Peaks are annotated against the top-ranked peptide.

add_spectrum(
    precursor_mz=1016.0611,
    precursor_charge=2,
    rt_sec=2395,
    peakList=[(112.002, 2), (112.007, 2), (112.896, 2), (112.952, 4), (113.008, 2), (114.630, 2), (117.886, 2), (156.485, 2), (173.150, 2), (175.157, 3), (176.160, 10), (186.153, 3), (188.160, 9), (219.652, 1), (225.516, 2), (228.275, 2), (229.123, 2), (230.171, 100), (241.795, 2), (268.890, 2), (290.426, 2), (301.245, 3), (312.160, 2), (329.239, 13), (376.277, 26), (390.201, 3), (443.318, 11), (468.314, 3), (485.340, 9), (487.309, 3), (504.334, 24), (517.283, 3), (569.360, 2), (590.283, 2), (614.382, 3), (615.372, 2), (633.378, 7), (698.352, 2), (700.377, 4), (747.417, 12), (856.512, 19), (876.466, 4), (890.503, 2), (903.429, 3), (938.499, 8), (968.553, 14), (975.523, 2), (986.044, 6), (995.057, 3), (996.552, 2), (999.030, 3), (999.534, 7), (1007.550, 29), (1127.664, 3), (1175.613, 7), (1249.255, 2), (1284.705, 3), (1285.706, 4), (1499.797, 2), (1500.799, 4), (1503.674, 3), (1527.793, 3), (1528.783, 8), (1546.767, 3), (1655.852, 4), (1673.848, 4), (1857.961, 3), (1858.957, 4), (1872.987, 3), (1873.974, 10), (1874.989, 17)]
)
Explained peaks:
- 376.277: y1 +K[TMT6plex]
- 504.334: y2 +Q
- 633.378: y3 +E
- 747.417: y4 +N
- 876.466: y5 +E
- 975.523: y6 +V
- 1175.613: y8 +GE[Methyl]
- 1546.767: y11 +ELE
- 329.239: b1 +[TMT6plex]-V
- 485.340: b2 +R
- 614.382: b3 +E
- 856.512: b5 +LE
- 1284.705: b9
- 1527.793: b11 +NE
- 1655.852: b12 +Q
- 487.309: y2-NH3
- 615.372: y3-H2O
- 700.377: y10-H2O++
- 1528.783: y11-H2O
- 468.314: b2-NH3
- 301.245: a1
- 1499.797: a11
- 1007.550: prec-NH3++
- 230.171: tag ion
- 1285.706: b9 iso1
- 1500.799: a11 iso1
Top hit: [TMT6plex]-VRELEGE[Methyl]VENEQK[TMT6plex] (0.85)
PTMs: a TMT 6/10/11-plex tag on the N-terminus, methylation on E7 and a TMT 6/10/11-plex tag on K13
Calculated mass: 2030.1050 Da
Precursor error: +1.3 ppm
Matched intensity: 63%
Backbone bonds with an ion: 10 of 12
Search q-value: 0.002

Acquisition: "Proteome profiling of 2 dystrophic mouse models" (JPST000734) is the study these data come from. The sample was obtained from Mus musculus. Recorded for this sample: strain: C57BL/6 background; material: tibialis anterior muscle; health: mixed: healthy and Duchenne muscular dystrophy models; time: 16 weeks of age; multiplexed genotypes: wild type, mdx, mdx52 (3 mice each); fraction: IEF fraction 53. Digestion was done with trypsin. Acquisition details: instrument Q Exactive, fragmentation HCD.